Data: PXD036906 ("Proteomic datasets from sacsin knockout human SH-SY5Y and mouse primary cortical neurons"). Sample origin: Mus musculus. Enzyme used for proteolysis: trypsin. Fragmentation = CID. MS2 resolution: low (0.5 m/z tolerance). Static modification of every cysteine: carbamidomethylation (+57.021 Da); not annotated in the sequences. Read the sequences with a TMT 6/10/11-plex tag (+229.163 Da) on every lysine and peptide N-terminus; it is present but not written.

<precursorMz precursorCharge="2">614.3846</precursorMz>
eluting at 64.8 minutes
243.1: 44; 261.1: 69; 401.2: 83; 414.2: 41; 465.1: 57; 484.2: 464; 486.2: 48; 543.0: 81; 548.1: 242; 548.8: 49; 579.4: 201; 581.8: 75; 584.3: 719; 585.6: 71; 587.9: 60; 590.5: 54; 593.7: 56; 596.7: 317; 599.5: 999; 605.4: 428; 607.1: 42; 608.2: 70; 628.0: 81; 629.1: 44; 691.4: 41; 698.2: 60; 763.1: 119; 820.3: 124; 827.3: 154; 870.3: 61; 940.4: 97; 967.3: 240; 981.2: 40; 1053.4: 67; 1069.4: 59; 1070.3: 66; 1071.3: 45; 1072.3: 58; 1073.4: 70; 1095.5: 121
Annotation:
y3: 401.2
y7: 870.3
b2: 486.2
b3: 599.5
b4: 698.2
b5: 827.3
b6: 940.4
b7: 1053.4
precursor-H2O 2+: 605.4
Peptide call: QQLVELLR, 99%
Mods: only the fixed ones
Calculated monoisotopic mass: 1226.7550 Da
Explained intensity: 34%
Protein match: Myocardin-related transcription factor A (Mrtfa, Q8K4J6)
Taxon: Mus musculus
Observed mass: 1226.755 Da
Stretches of unproven order: none